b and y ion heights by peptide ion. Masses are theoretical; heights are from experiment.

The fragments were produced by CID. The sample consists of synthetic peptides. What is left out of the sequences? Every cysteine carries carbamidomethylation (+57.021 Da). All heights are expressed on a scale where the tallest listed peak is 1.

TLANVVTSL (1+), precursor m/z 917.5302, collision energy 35
286.176/0.01 [b3]
320.182/0.01 [y3]
400.219/0.06 [b4]
419.250/0.05 [y4]
499.287/0.49 [b5]
518.318/0.10 [y5]
598.356/1.00 [b6]
632.361/0.10 [y6]
699.404/0.49 [b7]
703.398/0.16 [y7]
786.436/0.90 [b8]
816.483/0.01 [y8]

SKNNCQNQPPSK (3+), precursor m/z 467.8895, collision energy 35
147.113/0.01 [y1]
166.102/0.01 [y3 2+]
214.629/0.06 [y4 2+]
216.134/0.09 [b2]
234.145/0.03 [y2]
302.629/0.08 [b5 2+]
330.177/0.02 [b3]
331.198/0.09 [y3]
335.680/0.06 [y6 2+]
366.658/0.12 [b6 2+]
399.709/0.07 [y7 2+]
423.680/0.28 [b7 2+]
428.250/1.00 [y4]
444.220/0.14 [b4]
479.724/0.38 [y8 2+]
487.709/0.47 [b8 2+]
536.235/0.03 [b9 2+]
536.746/0.08 [y9 2+]
556.309/0.20 [y5]
593.767/0.25 [y10 2+]
604.251/0.05 [b5]
628.278/0.10 [b11 2+]
657.815/0.09 [y11 2+]
670.352/0.34 [y6]
732.309/0.04 [b6]
798.410/0.05 [y7]
846.352/0.03 [b7]
958.441/0.01 [y8]
974.411/0.02 [b8]

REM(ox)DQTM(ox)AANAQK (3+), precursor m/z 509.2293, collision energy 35
147.113/0.01 [y1]
217.097/0.07 [b3 2+]
266.148/0.02 [y5 2+]
274.610/0.01 [b4 2+]
275.171/0.03 [y2]
286.151/0.01 [b2]
301.666/0.02 [y6 2+]
338.640/0.04 [b5 2+]
346.208/0.07 [y3]
375.184/0.22 [y7 2+]
389.163/0.30 [b6 2+]
425.708/0.21 [y8 2+]
433.186/0.06 [b3]
460.251/0.12 [y4]
462.681/0.26 [b7 2+]
489.737/0.14 [y9 2+]
498.200/1.00 [b8 2+]
531.289/0.33 [y5]
533.718/0.11 [b9 2+]
547.251/0.01 [y10 2+]
548.213/0.16 [b4]
590.740/0.15 [b10 2+]
602.326/0.44 [y6]
620.768/0.01 [y11 2+]
626.258/0.09 [b11 2+]
676.272/0.16 [b5]
690.288/0.33 [b12 2+]
749.361/0.19 [y7]
777.320/0.11 [b6]
850.409/0.03 [y8]
924.355/0.02 [b7]
978.467/0.01 [y9]
995.392/0.01 [b8]
1066.429/0.01 [b9]

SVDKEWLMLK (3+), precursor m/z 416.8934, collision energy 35
130.602/0.01 [y2 2+]
147.113/0.01 [y1]
187.108/0.09 [b2]
196.122/0.01 [y3 2+]
215.618/0.01 [b4 2+]
252.664/0.01 [y4 2+]
260.197/0.01 [y2]
280.140/0.01 [b5 2+]
302.135/0.01 [b3]
345.704/0.01 [y5 2+]
373.179/0.02 [b6 2+]
391.237/0.06 [y3]
429.721/0.01 [b7 2+]
430.230/0.01 [b4]
474.273/0.02 [y7 2+]
504.321/0.03 [y4]
531.786/1.00 [y8 2+]
551.784/0.01 [b9 2+]
559.272/0.03 [b5]
581.320/0.02 [y9 2+]
690.401/0.01 [y5]
745.352/0.01 [b6]
819.443/0.01 [y6]
858.436/0.01 [b7]
989.476/0.01 [b8]

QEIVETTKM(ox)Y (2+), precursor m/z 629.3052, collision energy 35
182.081/0.04 [y1]
258.108/0.16 [b2]
329.117/0.43 [y2]
330.157/0.07 [y5 2+]
371.193/0.25 [b3]
444.213/0.05 [y7 2+]
457.212/0.29 [y3]
465.251/0.01 [b8 2+]
470.261/0.11 [b4]
500.755/0.06 [y8 2+]
538.768/0.21 [b9 2+]
558.259/0.34 [y4]
565.276/0.02 [y9 2+]
599.304/0.12 [b5]
659.307/0.75 [y5]
700.351/0.05 [b6]
788.349/1.00 [y6]
801.399/0.09 [b7]
887.418/0.58 [y7]
929.494/0.40 [b8]
1000.502/0.26 [y8]
1076.529/0.02 [b9]
1129.545/0.01 [y9]

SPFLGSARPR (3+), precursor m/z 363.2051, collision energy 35
175.119/0.01 [y1]
185.092/0.07 [b2]
250.159/0.01 [y4 2+]
272.172/0.01 [y2]
293.675/0.01 [y5 2+]
322.185/0.23 [y6 2+]
332.160/0.03 [b3]
378.727/0.18 [y7 2+]
408.722/0.01 [b8 2+]
428.273/0.01 [y3]
445.245/0.02 [b4]
452.262/1.00 [y8 2+]
457.248/0.01 [b9 2+]
500.788/0.10 [y9 2+]
502.266/0.01 [b5]
586.342/0.01 [y5]
589.298/0.01 [b6]
643.363/0.01 [y6]
756.448/0.01 [y7]
816.436/0.01 [b8]

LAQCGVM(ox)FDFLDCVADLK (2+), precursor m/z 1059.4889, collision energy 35
313.187/0.02 [b3]
375.224/0.11 [y3]
446.261/0.25 [y4]
473.218/0.08 [b4]
530.239/0.04 [b5]
545.329/0.08 [y5]
598.287/0.02 [y10 2+]
629.308/0.19 [b6]
705.360/0.38 [y6]
745.339/0.04 [y12 2+]
776.343/0.19 [b7]
794.873/0.03 [y13 2+]
820.387/0.65 [y7]
823.384/0.02 [y14 2+]
903.399/0.56 [y15 2+]
923.411/0.22 [b8]
933.471/0.45 [y8]
967.428/0.78 [y16 2+]
1002.947/0.10 [y17 2+]
1038.438/0.37 [b9]
1080.539/0.48 [y9]
1185.507/0.19 [b10]
1195.566/0.69 [y10]
1298.591/0.23 [b11]
1342.635/0.71 [y11]
1413.618/0.29 [b12]
1489.670/1.00 [y12]
1573.648/0.06 [b13]
1588.739/0.10 [y13]
1645.760/0.33 [y14]
1672.717/0.10 [b14]
1743.754/0.11 [b15]
1805.791/0.14 [y15]
1858.781/0.15 [b16]
1971.865/0.03 [b17]

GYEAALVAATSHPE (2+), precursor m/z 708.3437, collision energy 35
221.092/0.01 [b2]
245.113/0.48 [y2]
350.135/0.02 [b3]
382.172/0.44 [y3]
406.201/0.01 [y8 2+]
421.172/0.03 [b4]
469.204/0.27 [y4]
492.209/0.09 [b5]
498.261/0.02 [y10 2+]
570.252/0.80 [y5]
586.291/0.04 [b12 2+]
598.301/0.06 [y12 2+]
605.293/0.34 [b6]
634.817/0.41 [b13 2+]
641.289/0.56 [y6]
704.361/0.01 [b7]
712.326/0.01 [y7]
775.398/0.52 [b8]
811.394/0.35 [y8]
846.436/0.74 [b9]
924.479/0.16 [y9]
947.483/0.31 [b10]
995.516/0.07 [y10]
1034.515/0.26 [b11]
1066.553/0.02 [y11]
1171.574/1.00 [b12]
1195.595/0.01 [y12]
1268.627/0.05 [b13]

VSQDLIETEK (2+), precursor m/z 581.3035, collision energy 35
187.108/0.09 [b2]
276.155/0.05 [y2]
310.169/0.01 [y5 2+]
315.166/0.04 [b3]
366.711/0.01 [y6 2+]
377.203/0.42 [y3]
424.224/0.01 [y7 2+]
430.193/0.18 [b4]
488.253/0.90 [y8 2+]
506.246/1.00 [y4]
531.769/0.46 [y9 2+]
543.277/0.32 [b5]
619.330/0.94 [y5]
656.361/0.33 [b6]
732.414/0.41 [y6]
785.404/0.18 [b7]
847.441/0.93 [y7]
886.452/0.04 [b8]
975.499/0.58 [y8]
1015.494/0.05 [b9]
1062.531/0.31 [y9]

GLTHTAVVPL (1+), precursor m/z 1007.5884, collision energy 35
328.223/0.01 [y3]
409.219/0.01 [b4]
510.267/0.03 [b5]
581.304/0.03 [b6]
599.376/0.01 [y6]
680.373/0.14 [b7]
736.435/0.01 [y7]
779.441/1.00 [b8]
837.483/0.01 [y8]
876.494/0.12 [b9]

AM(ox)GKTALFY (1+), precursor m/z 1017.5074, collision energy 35
329.150/0.01 [y2]
404.196/0.01 [b4]
442.234/0.01 [y3]
505.244/0.01 [b5]
513.271/0.02 [y4]
576.281/0.01 [b6]
614.318/0.03 [y5]
689.365/1.00 [b7]
742.413/0.01 [y6]
799.435/0.14 [y7]
836.433/0.81 [b8]
946.470/0.01 [y8]